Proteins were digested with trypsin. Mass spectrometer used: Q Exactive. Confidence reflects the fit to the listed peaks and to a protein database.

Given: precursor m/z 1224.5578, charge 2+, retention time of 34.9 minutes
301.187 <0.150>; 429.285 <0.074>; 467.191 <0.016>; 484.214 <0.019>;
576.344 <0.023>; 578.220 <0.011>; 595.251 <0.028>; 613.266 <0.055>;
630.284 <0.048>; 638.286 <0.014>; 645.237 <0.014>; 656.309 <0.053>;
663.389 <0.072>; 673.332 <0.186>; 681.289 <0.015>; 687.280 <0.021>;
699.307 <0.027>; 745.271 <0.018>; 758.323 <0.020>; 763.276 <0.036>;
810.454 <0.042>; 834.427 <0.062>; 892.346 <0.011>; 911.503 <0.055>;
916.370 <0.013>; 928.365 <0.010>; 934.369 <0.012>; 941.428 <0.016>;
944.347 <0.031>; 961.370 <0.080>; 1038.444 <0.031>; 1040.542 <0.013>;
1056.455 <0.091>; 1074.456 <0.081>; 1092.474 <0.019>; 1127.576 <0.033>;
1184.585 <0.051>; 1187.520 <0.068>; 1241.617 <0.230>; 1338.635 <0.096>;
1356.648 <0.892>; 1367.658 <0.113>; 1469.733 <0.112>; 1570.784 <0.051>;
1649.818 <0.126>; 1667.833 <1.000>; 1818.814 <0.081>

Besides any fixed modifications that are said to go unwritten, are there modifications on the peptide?
Yes, list trioxidation on C8.

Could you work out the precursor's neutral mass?
The m/z less the proton mass (1.00728), all multiplied by 2, is 2447.101 Da.

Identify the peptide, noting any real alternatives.
GTGTANQC(+47.98)PTIDGGSETFSFKPGK
P(correct): 90%

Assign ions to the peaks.
m/z 301.187: y3
m/z 429.285: y4
m/z 484.214: b6-H2O
m/z 576.344: y5
m/z 613.266: b7-NH3
m/z 630.284: b7
m/z 663.389: y6
m/z 763.276: b8-H2O
m/z 810.454: y7
m/z 834.427: y16++
m/z 911.503: y8
m/z 961.370: b10-H2O
m/z 1040.542: y9
m/z 1074.456: b21++
m/z 1092.474: b11
m/z 1127.576: y10
m/z 1184.585: y11
m/z 1187.520: y23-NH3++
m/z 1241.617: y12
m/z 1338.635: y13-H2O
m/z 1356.648: y13
m/z 1469.733: y14
m/z 1570.784: y15
m/z 1649.818: y16-H2O
m/z 1667.833: y16
m/z 1818.814: y17

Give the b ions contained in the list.
b7, b11 and b21.

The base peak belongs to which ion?
m/z 1667.833 is identified as y16, representing the last 16 residues (PTIDGGSETFSFKPGK), charge 1+.